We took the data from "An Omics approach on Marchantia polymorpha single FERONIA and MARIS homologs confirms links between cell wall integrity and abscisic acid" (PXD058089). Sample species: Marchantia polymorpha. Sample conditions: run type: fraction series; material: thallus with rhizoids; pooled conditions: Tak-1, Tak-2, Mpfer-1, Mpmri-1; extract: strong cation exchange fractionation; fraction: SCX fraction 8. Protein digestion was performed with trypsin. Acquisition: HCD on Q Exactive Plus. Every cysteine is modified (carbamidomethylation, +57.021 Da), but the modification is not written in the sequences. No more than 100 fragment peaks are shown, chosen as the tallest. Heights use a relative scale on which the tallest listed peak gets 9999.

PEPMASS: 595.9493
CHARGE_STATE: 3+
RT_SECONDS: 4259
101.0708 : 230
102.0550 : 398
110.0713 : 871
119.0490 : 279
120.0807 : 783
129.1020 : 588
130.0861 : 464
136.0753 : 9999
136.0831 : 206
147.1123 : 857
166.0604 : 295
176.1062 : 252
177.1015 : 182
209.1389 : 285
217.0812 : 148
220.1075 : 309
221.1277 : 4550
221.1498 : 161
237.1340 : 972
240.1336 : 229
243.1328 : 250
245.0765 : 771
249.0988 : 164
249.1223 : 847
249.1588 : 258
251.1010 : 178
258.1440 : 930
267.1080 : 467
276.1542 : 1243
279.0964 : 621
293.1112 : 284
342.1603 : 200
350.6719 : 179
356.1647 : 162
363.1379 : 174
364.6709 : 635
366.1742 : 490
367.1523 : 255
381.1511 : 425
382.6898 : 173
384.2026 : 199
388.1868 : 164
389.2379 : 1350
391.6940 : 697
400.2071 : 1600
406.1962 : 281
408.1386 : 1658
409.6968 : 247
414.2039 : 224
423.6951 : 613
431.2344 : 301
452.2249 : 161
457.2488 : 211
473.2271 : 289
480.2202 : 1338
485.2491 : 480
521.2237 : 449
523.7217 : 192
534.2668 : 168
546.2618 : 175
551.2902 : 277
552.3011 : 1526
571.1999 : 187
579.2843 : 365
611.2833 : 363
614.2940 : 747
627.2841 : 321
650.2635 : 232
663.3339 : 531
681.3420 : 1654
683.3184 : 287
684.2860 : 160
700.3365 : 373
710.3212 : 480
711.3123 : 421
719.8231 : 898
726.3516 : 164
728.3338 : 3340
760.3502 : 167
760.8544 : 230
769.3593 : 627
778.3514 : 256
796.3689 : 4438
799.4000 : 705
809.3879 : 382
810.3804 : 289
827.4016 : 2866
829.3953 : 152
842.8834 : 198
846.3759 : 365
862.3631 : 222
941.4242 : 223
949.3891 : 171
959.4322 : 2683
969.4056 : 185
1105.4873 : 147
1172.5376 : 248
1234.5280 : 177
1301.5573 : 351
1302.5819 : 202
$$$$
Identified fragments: {"y1": 147.1123, "y2": 276.1542, "y3": 389.2379, "y4": 552.3011, "y5": 681.3420, "y6": 796.3689, "y7": 959.4322, "y7^2": 480.2202, "y9": 1172.5376, "y11^2": 719.8231, "y12^2": 769.3593, "b2": 249.1223, "b4": 485.2491, "b5": 614.2940, "b6": 728.3338, "b6^2": 364.6709, "b7": 827.4016, "b7^2": 414.2039, "b9": 1105.4873, "b10": 1234.5280, "y1-H2O": 129.1020, "y1-NH3": 130.0861, "y2-H2O": 258.1440, "y5-H2O": 663.3339, "y6-H2O": 778.3514, "y7-H2O": 941.4242, "y12-H2O^2": 760.3502, "b6-H2O": 710.3212, "b6-NH3": 711.3123, "b7-H2O": 809.3879, "b7-NH3": 810.3804, "a2": 221.1277, "a6": 700.3365, "int. VH-CO": 209.1389, "int. DE-CO": 217.0812, "int. VH": 237.1340, "int. LE": 243.1328, "int. DE": 245.0765, "int. HE-H2O": 249.0988, "int. YD-CO": 251.1010, "int. HE": 267.1080, "int. YD": 279.0964, "int. EY": 293.1112, "int. HEN-H2O": 363.1379, "int. VHE": 366.1742, "int. HEN": 381.1511, "int. FVH": 384.2026, "int. EYL-H2O": 388.1868, "int. EYL": 406.1962, "int. YDE": 408.1386, "int. DEYL": 521.2237, "int. YDEY": 571.1999, "imm(E)": 102.0550, "imm(H)": 110.0713, "imm(F)": 120.0807, "imm(Y)": 136.0753, "y12-H2O^2 13C": 760.8544}
Best hit: TFVHENVYDEYLEK
Probability: 99%
Other contenders: nothing close
Theoretical neutral mass: 1784.8257 Da
Precursor mass error: +0.2 ppm
Cleavages seen: 12 of 13
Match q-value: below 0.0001
Observed mass: 1784.826 Da